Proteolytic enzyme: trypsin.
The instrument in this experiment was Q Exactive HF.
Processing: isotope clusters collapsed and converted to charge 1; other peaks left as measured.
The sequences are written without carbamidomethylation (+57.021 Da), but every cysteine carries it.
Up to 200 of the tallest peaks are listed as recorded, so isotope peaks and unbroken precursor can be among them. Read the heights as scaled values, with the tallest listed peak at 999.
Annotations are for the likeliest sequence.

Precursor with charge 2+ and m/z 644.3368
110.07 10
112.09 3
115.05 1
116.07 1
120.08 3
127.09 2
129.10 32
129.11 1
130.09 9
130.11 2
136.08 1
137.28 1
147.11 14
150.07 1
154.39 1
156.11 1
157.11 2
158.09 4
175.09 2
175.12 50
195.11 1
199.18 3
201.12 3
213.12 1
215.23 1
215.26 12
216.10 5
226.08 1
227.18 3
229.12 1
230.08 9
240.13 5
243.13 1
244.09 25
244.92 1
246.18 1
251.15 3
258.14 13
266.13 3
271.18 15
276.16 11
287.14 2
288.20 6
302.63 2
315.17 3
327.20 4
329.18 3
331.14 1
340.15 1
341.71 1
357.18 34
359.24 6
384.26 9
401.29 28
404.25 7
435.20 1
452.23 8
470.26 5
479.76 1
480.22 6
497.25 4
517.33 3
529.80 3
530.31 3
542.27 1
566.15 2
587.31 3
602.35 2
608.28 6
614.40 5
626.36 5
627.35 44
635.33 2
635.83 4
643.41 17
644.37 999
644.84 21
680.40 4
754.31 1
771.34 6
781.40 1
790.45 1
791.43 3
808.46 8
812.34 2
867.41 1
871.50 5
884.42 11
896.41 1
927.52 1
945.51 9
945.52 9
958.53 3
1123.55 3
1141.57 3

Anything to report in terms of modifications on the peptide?
No modification to report.

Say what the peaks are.
m/z 147.11: y1 +K
m/z 276.16: y2 +E
m/z 404.25: y3 +K
m/z 517.33: y4 +L
m/z 680.40: y5 +Y
m/z 808.46: y6 +Q
m/z 945.52: y7 +H
m/z 529.80: y8++ +L
m/z 115.05: b2 +GG
m/z 230.08: b3 +D
m/z 480.22: b5 +LH
m/z 608.28: b6 +Q
m/z 771.34: b7 +Y
m/z 884.42: b8 +L
m/z 1141.57: b10 +KE
m/z 129.10: y1-H2O
m/z 130.09: y1-NH3
m/z 258.14: y2-H2O
m/z 790.45: y6-H2O
m/z 791.43: y6-NH3
m/z 754.31: b7-NH3
m/z 1123.55: b10-H2O
m/z 452.23: a5
m/z 635.33: p-H2O++
m/z 635.83: p-NH3++
m/z 542.27: internal-LHQY
m/z 110.07: imm. H
m/z 136.08: imm. Y
m/z 130.11: y1-H2O iso1

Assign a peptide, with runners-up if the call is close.
GGDLHQYLKEK, confident, 99%

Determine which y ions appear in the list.
y1, y2, y3, y4, y5, y6, y7 and y8.

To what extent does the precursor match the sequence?
m/z calculated: 644.3382. Resulting error: -2.2 ppm.